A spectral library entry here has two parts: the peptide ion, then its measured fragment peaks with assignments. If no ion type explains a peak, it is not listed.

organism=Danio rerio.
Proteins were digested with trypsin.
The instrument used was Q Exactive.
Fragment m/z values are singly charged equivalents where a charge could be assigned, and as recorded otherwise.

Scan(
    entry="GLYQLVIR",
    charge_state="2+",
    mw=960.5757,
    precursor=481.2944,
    ions=[(101.071,3,"Imm-Q"),(136.076,100,"Imm-Y"),(143.118,62,"a2"),(158.092,1,"y1-NH3"),(171.113,14,"b2"),(175.119,23,"y1"),(185.165,1,"internal-LV-CO"),(213.159,2,"internal-LV"),(242.150,2,"internal-QL"),(271.176,5,"y2-NH3"),(288.202,14,"y2"),(292.129,24,"internal-YQ"),(334.176,1,"b3"),(387.271,22,"y3"),(387.727,3,"y6-NH3^2"),(405.212,5,"internal-LYQ"),(500.355,59,"y4"),(611.385,15,"y5-NH3"),(628.414,50,"y5"),(774.443,2,"y6-NH3"),(791.476,50,"y6")]
)
Estimated confidence: 99%

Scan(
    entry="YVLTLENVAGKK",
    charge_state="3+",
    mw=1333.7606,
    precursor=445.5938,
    ions=[(102.055,10,"Imm-E"),(129.102,28,"y1-H2O"),(130.086,8,"y1-NH3"),(136.076,100,"Imm-Y"),(147.113,20,"y1"),(235.144,62,"a2"),(263.138,14,"b2"),(332.229,8,"y3"),(403.267,19,"y4"),(502.332,4,"y5"),(616.376,16,"y6"),(728.390,4,"y7-NH3"),(745.417,17,"y7"),(858.503,19,"y8"),(959.549,28,"y9")]
)
Estimated confidence: 99%

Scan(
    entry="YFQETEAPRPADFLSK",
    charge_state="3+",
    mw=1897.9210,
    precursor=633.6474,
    ions=[(101.071,13,"Imm-Q"),(102.055,5,"Imm-E"),(120.081,52,"Imm-F"),(129.102,16,"y1-H2O"),(130.086,9,"y1-NH3"),(136.076,100,"Imm-Y"),(141.102,6,"internal-AP-CO"),(147.113,16,"y1"),(169.097,3,"internal-AP"),(201.123,6,"internal-LS"),(216.135,5,"y2-H2O"),(234.145,23,"y2"),(240.098,3,"internal-QE-H2O"),(258.107,8,"internal-QE"),(276.133,6,"internal-FQ"),(283.144,62,"a2"),(311.140,9,"b2"),(494.296,11,"y4"),(515.785,5,"y9^2"),(785.897,9,"y14-H2O^2"),(1030.560,4,"y9"),(1101.603,15,"y10"),(1230.646,8,"y11"),(1331.694,21,"y12"),(1442.718,6,"y13-H2O"),(1460.738,39,"y13"),(1571.772,42,"y14-NH3"),(1588.796,35,"y14"),(1735.863,20,"y15")]
)
Estimated confidence: 99%

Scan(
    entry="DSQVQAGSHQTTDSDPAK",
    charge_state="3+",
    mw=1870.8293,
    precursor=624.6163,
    ions=[(101.071,70,"Imm-Q"),(110.072,8,"Imm-H"),(129.102,28,"y1-H2O"),(130.086,20,"y1-NH3"),(147.113,44,"y1"),(169.097,7,"internal-PA"),(175.071,23,"a2"),(185.056,22,"b2-H2O"),(199.072,9,"internal-TD-H2O"),(200.139,8,"y2-H2O"),(201.123,7,"y2-NH3"),(203.065,14,"b2"),(217.082,8,"internal-TD"),(218.150,12,"y2"),(228.134,16,"internal-QV"),(266.124,6,"internal-HQ"),(313.115,32,"b3-H2O"),(315.202,100,"y3"),(331.124,24,"b3"),(430.191,7,"b4"),(517.262,11,"y5"),(593.768,6,"y11^2"),(712.823,7,"y14-H2O^2"),(721.829,13,"y14^2"),(826.883,7,"y16-NH3^2"),(834.375,13,"y8"),(1099.498,19,"y10"),(1243.555,17,"y12"),(1314.595,34,"y13"),(1425.619,67,"y14-NH3"),(1541.713,39,"y15")]
)
Estimated confidence: 99%

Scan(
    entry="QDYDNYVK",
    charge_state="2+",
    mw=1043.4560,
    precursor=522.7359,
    ions=[(101.071,22,"a1"),(129.102,44,"y1-H2O"),(130.086,40,"y1-NH3"),(136.076,100,"Imm-Y"),(147.113,68,"y1"),(216.098,6,"a2"),(226.082,10,"b2-H2O"),(227.066,5,"b2-NH3"),(244.093,7,"b2"),(246.181,13,"y2"),(393.138,11,"internal-YDN"),(409.243,5,"y3"),(504.173,6,"b4-H2O"),(618.210,18,"b5-H2O"),(638.314,23,"y5"),(781.278,12,"b6-H2O"),(782.268,10,"b6-NH3"),(801.382,19,"y6")]
)
Estimated confidence: 99%